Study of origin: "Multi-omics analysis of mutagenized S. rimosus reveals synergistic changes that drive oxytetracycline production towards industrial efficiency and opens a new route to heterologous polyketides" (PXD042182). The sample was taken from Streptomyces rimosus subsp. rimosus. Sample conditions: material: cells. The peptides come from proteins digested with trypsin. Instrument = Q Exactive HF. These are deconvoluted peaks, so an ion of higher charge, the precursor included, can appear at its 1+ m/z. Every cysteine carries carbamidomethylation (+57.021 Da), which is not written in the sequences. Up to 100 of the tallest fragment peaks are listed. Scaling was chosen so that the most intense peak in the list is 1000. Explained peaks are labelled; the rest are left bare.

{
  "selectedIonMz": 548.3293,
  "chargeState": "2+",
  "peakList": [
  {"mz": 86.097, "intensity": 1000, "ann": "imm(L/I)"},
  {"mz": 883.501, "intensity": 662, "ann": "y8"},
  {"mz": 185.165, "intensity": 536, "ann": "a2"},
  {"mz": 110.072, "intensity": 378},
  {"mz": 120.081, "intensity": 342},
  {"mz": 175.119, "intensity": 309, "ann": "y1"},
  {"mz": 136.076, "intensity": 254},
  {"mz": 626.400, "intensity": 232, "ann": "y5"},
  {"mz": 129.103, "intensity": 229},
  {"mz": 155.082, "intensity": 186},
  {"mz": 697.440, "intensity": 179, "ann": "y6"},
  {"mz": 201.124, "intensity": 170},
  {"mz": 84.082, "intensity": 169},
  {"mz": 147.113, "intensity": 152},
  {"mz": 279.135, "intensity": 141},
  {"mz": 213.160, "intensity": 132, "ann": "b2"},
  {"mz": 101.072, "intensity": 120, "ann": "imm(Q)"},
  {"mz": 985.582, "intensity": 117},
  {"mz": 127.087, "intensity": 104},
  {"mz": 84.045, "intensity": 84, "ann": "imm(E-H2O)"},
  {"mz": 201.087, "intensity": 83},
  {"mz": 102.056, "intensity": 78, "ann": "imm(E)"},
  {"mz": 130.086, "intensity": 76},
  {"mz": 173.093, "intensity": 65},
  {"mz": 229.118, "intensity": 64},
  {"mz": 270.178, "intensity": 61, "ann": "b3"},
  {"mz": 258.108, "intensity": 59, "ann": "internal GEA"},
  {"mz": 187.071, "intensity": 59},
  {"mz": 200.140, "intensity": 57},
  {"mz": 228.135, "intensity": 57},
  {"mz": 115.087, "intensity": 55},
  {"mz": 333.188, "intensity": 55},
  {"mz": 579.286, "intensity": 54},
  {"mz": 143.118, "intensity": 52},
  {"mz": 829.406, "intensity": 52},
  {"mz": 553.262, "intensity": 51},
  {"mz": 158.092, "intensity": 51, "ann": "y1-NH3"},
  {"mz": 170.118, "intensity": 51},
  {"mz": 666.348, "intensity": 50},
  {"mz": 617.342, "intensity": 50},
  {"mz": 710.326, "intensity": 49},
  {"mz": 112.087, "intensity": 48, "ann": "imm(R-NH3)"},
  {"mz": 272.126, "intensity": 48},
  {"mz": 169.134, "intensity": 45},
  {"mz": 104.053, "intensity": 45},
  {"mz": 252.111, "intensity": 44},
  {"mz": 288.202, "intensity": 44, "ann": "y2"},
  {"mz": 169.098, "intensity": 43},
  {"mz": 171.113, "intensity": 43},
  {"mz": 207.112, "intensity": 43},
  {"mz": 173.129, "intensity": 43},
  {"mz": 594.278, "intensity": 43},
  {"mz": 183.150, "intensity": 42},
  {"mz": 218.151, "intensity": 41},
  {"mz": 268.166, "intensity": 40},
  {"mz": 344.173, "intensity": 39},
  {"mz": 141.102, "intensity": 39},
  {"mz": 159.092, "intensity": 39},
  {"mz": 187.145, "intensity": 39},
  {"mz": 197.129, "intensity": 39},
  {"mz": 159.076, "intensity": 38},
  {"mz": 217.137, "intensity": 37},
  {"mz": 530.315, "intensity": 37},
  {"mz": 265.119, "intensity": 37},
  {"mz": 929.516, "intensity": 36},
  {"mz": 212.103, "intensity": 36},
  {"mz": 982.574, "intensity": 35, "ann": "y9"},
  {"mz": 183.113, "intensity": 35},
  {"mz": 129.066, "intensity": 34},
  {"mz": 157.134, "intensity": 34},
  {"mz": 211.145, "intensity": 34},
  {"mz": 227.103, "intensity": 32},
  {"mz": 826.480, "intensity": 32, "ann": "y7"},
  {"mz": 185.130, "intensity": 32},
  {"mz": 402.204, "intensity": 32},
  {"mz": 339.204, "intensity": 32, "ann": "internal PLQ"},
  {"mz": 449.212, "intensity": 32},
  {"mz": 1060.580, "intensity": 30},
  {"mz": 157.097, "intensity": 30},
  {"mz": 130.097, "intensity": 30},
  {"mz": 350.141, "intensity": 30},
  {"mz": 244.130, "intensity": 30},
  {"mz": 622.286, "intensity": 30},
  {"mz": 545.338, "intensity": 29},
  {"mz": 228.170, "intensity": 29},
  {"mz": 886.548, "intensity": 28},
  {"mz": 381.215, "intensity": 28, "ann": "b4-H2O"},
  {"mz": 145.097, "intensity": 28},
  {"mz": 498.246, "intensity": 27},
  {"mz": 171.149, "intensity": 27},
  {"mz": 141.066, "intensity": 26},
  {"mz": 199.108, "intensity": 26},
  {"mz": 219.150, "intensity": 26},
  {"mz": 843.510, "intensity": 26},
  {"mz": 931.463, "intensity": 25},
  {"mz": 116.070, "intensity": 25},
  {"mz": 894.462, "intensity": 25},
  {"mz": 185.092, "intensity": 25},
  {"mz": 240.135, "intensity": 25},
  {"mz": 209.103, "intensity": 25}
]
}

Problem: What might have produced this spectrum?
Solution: LVGEAPLQLR
Probability correct: 99%

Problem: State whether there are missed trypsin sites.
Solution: The peptide contains none.

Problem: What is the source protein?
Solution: DUF5753 domain-containing protein (SRIMR7_20095, A0ABY3Z3W5), residues 155 to 164.

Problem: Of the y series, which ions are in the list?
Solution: y1, y2, y5, y6, y7, y8 and y9.

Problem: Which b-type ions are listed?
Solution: b2 and b3.